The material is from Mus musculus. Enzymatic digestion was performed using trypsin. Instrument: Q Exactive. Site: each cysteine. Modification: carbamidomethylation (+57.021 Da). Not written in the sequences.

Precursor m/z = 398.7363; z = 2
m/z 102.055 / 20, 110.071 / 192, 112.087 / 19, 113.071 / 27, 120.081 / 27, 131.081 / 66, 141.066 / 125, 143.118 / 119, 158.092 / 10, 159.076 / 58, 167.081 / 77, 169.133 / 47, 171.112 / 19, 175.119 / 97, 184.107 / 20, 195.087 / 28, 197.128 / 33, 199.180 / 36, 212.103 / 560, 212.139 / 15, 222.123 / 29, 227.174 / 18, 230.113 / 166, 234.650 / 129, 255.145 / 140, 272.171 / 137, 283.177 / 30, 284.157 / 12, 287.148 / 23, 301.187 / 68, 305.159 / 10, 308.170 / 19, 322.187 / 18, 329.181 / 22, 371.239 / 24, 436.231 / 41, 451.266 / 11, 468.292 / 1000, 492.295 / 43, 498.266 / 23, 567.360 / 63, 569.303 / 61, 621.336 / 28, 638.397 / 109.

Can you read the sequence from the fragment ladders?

The 2+ precursor at m/z 398.7363 corresponds to a neutral mass of 795.458 Da.

y ions in order from the C-terminus, measured from water plus a proton (19.018):
y1 175.119: +156.101 = R
y2 272.171: +97.052 = P
y3 371.239: +99.068 = V
y4 468.292: +97.053 = P
y5 567.360: +99.068 = V
y6 638.397: +71.037 = A
Taking the last y ion from MH+ leaves 158.07 = a gap that fits A + S, or G + T (order open)

From the N-terminus, the b series, with one proton (1.007) as its origin:
b2 159.076: +158.069 = a gap that fits A + S, or G + T (order open)
b3 230.113: +71.037 = A
b4 329.181: +99.068 = V

Sequence with mass gaps: <158.069>AVPVPR.

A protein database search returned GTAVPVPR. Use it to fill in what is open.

158.069 = GT (calculated 158.069)
Total: 795.460 Da calculated, 795.458 Da from the precursor.

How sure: 99%
Annotation:
ion	m/z
immonium R-NH3	112.087
a2	131.081
b2-H2O	141.066
AV-CO internal	143.118
y1-NH3	158.092
b2	159.076
VP-CO internal	169.133
AV internal	171.112
y1	175.119
VP internal	197.128
b3-H2O	212.103
b3	230.113
y4²⁺	234.650
y2-NH3	255.145
y2	272.171
a4	301.187
b4	329.181
y3	371.239
y4-NH3	451.266
y4	468.292
y5	567.360
y6	638.397